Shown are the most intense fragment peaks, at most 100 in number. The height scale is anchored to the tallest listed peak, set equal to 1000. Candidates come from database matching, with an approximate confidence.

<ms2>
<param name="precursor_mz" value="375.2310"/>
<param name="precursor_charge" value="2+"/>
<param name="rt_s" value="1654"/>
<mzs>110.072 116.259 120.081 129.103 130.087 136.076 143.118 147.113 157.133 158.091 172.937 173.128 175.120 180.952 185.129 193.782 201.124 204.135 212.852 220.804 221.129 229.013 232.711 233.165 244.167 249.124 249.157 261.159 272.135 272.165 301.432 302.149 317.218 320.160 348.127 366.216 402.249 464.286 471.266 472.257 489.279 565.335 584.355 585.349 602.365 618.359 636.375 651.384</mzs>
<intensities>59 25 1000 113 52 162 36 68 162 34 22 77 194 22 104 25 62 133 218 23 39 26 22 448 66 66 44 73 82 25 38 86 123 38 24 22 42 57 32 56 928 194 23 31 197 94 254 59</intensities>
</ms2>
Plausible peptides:
#1 IATFLGK, 0.70
#2 IATFGLK, 0.20
More than one peptide fits the precursor and some of the fragments.
Precursor neutral mass: 748.447 Da
Annotation (top candidate):
F immonium	120.081
y1-H2O+	129.103
y1-NH3+	130.087
y1+	147.113
a2+	157.133
b2+	185.129
y2+	204.135
int ATF-H2O	302.149
y3+	317.218
int ATF	320.160
y4+	464.286
y5+	565.335
b6-H2O+	585.349
y6-H2O+	618.359
y6+	636.375

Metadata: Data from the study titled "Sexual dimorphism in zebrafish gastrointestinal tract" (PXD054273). Species: Danio rerio. Enzymatic digestion was performed using trypsin. The measurements used Q Exactive HF as the mass spectrometer and HCD for fragmentation.